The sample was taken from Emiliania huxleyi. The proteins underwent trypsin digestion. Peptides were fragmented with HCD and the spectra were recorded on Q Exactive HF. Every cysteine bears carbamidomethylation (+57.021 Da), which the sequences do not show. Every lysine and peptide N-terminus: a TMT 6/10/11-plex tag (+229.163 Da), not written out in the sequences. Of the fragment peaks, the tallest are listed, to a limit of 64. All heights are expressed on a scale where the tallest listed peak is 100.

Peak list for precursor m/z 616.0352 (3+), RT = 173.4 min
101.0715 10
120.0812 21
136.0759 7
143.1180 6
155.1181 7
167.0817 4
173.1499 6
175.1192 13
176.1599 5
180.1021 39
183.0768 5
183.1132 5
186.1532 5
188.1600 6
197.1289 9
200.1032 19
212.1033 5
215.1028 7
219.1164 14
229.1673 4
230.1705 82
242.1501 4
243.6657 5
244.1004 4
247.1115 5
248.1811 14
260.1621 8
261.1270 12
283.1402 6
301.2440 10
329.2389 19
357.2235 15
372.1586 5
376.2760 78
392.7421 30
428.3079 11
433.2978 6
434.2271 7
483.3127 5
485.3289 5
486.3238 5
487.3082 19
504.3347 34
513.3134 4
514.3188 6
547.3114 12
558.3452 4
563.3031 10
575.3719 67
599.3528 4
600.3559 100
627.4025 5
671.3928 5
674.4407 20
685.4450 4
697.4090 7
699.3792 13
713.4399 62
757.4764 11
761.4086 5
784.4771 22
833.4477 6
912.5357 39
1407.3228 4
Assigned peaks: 101.0715 [imm(Q)], 200.1032 [internal AQ], 219.1164 [internal M(+15.99)V-CO], 230.1705 [tag ion], 242.1501 [internal QL], 247.1115 [internal M(+15.99)V], 261.1270 [internal LM(+15.99)], 301.2440 [a1+], 329.2389 [b1+], 376.2760 [y1+], 428.3079 [b2+], 485.3289 [b3+], 486.3238 [y2-H2O+], 487.3082 [y2-NH3+], 504.3347 [y2+], 558.3452 [y3-NH3+], 575.3719 [y3+], 600.3559 [b4+], 674.4407 [y4+], 685.4450 [a5+], 713.4399 [b5+], 757.4764 [y5-CH4SO+], 784.4771 [b6+], 912.5357 [b7+]
Suggested sequence: VVGDLAQLM(+15.99)VAQK [almost certain]
PTMs: oxidation on M9; Error: +2.1 ppm; Intensity explained: 66%; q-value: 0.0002; Measured neutral mass: 1845.084 Da